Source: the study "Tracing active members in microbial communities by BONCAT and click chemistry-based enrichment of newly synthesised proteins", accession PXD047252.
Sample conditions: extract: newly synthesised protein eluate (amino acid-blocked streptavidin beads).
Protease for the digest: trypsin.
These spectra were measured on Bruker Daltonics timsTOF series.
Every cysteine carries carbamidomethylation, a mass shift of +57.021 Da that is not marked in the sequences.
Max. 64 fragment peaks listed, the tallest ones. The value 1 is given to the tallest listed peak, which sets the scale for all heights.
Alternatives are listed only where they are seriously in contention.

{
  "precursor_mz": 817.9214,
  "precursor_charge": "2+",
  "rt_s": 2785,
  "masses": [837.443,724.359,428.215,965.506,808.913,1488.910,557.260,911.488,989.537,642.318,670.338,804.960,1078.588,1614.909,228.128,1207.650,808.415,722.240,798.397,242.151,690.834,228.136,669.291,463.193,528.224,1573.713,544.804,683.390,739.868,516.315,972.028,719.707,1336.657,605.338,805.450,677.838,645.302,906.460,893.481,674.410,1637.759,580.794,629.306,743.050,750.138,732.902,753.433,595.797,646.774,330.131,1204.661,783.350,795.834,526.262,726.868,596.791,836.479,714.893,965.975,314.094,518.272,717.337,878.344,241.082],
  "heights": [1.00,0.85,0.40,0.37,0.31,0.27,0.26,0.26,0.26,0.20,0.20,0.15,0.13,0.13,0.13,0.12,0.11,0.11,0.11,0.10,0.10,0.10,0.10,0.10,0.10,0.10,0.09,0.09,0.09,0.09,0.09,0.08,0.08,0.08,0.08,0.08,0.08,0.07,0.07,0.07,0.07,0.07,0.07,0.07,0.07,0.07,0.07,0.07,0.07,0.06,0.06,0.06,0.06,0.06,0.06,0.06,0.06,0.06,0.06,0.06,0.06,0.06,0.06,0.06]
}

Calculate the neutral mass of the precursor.
1633.828 Da, found by subtracting 1.00728 from the m/z and multiplying the difference by 2.

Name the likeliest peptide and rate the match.
[+43.0058]-LAAEELQLPTSTYR
Match confidence: 0.85

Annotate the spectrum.
228.136 (b2) | 242.151 (internal LQ) | 330.131 (internal AEE) | 428.215 (b4) | 526.262 (y4) | 557.260 (b5) | 595.797 (y10-NH3²⁺) | 670.338 (b6) | 724.359 (y6) | 739.868 (y13²⁺) | 798.397 (b7) | 808.913 (p-H2O²⁺) | 837.443 (y7) | 893.481 (b8-H2O) | 911.488 (b8) | 965.506 (y8) | 1078.588 (y9) | 1207.650 (y10) | 1336.657 (y11)

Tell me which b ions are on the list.
b2, b4, b5, b6, b7 and b8.

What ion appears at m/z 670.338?
The peak at m/z 670.338 comes from b6, that is, the first 6 residues (LAAEEL), charge 1+.